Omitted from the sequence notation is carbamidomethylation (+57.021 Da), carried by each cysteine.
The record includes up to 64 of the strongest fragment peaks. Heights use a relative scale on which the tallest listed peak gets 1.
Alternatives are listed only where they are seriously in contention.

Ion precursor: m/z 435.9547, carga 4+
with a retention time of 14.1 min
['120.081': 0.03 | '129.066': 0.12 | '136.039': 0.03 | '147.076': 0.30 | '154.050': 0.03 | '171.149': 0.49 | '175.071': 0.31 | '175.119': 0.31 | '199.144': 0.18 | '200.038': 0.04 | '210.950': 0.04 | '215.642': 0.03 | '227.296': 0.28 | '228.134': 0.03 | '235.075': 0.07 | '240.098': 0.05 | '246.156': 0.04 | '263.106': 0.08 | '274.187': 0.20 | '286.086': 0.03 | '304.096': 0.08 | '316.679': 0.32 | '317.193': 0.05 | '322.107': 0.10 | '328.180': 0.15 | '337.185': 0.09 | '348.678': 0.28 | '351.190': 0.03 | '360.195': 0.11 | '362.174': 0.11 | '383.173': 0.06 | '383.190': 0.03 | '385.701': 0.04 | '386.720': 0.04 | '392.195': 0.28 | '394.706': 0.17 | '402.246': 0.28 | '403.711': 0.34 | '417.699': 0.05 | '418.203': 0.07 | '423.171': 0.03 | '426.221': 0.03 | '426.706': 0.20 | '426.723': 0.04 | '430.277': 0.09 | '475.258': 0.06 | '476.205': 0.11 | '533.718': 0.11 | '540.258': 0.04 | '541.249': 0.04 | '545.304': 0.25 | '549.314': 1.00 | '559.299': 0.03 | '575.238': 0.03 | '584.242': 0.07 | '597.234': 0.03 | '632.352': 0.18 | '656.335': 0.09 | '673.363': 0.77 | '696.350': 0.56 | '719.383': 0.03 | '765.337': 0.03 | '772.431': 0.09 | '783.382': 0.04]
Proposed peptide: VM(diox)VIVTDGESHDNHR 40%; else something unlisted 60%
Precursor neutral mass: 1739.790 Da
Fragment annotation: 175.119 -> y1, 263.106 -> b2, 362.174 -> b3, 383.173 -> y6++, 426.221 -> y3, 475.258 -> b4, 476.205 -> y8++, 533.718 -> y9++, 541.249 -> y4, 575.238 -> y10-H2O++, 584.242 -> y10++, 765.337 -> y6

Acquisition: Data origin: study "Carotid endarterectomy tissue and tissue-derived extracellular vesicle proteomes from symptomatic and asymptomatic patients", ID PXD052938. Sample species: Homo sapiens. Digestion protease: trypsin. For these measurements the instrument was Orbitrap Exploris 480 and fragmentation was done by HCD.